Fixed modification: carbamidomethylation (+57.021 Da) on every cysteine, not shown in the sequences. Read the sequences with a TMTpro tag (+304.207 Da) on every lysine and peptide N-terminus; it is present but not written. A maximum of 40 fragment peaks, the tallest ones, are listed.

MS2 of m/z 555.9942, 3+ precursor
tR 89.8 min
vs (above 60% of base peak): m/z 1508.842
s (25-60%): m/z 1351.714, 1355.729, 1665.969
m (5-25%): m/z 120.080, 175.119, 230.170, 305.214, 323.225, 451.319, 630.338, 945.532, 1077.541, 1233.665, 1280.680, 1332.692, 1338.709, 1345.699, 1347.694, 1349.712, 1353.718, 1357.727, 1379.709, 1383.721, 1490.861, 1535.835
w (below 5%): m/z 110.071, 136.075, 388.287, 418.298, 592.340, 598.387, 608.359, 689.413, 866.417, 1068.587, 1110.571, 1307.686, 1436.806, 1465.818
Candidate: TTTLPVEFK with a sodium ion in place of a proton (+21.982 Da) (unlocalised) (tentative, 40%); anything else (tentative, 60%)
Explained peaks: 120.08 = F immonium; 305.21 = intact tag; 451.32 = y1; 598.39 = y2; 608.36 = b3; 945.53 = y5; 1068.59 = b7; 1665.97 = precursor

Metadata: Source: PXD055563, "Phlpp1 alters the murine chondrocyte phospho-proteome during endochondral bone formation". The sample originates from Mus musculus. Recorded for this sample: material: chondrocytes; extract: total protein (unenriched); fraction: 10. The peptides come from proteins digested with trypsin. Instrument = Orbitrap Fusion Lumos.